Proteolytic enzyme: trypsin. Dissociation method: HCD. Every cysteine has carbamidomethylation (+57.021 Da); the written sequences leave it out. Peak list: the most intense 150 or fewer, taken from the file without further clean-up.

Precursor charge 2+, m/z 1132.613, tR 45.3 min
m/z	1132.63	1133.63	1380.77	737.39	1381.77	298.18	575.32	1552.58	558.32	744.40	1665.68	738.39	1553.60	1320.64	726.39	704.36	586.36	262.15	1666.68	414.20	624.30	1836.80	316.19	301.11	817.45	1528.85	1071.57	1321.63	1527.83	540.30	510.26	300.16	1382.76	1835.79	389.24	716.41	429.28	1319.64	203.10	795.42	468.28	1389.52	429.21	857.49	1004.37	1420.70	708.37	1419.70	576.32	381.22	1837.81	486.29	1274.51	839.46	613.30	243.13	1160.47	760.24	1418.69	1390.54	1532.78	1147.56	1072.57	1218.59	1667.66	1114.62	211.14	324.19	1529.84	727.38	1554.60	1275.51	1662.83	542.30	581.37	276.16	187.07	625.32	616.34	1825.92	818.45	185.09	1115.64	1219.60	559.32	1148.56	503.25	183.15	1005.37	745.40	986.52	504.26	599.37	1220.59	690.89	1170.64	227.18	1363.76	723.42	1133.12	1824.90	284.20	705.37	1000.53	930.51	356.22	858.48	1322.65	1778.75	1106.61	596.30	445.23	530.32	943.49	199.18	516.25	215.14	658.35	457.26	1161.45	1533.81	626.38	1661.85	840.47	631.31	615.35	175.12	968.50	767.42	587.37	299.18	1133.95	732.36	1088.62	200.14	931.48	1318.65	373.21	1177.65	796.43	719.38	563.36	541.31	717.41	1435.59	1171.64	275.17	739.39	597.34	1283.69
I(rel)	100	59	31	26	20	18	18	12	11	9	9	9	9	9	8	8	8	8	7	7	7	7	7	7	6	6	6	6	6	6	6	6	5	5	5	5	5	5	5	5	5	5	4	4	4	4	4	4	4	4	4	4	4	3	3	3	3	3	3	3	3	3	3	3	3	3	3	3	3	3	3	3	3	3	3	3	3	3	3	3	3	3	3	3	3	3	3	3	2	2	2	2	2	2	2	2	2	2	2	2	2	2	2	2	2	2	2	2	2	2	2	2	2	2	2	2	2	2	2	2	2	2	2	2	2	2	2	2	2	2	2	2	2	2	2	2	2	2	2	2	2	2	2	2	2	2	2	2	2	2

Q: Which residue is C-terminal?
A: K (lysine).

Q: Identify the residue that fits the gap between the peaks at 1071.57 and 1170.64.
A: The spacing comes out at 99.07. That corresponds to valine (V), residue mass 99.07.

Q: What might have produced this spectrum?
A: (pyro)-QVLGENLFPLVANYHPTLAGK, 0.99

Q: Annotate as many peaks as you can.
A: 275.17 y3; 284.20 int LVA; 300.16 int LGE; 301.11 int GEN; 324.19 b3; 381.22 b4; 414.20 int LGEN; 510.26 b5; 586.36 y6; 587.37 y6 13C; 624.30 b6; 690.89 y13++; 719.38 b7-H2O; 723.42 y7; 737.39 b7; 738.39 b7 13C; 739.39 b7 13C2; 986.52 b18-H2O++; 1000.53 y9; 1071.57 y10; 1072.57 y10 13C; 1170.64 y11; 1171.64 y11 13C; 1380.77 y13; 1381.77 y13 13C; 1527.83 y14; 1528.85 y14 13C; 1529.84 y14 13C2; 1661.85 b15-NH3

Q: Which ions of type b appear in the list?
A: b3, b4, b5, b6 and b7.

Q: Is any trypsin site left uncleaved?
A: Count: 0.

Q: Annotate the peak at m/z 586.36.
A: m/z 586.36 is assigned as y6, that is, the last 6 residues (PTLAGK), charge 1+.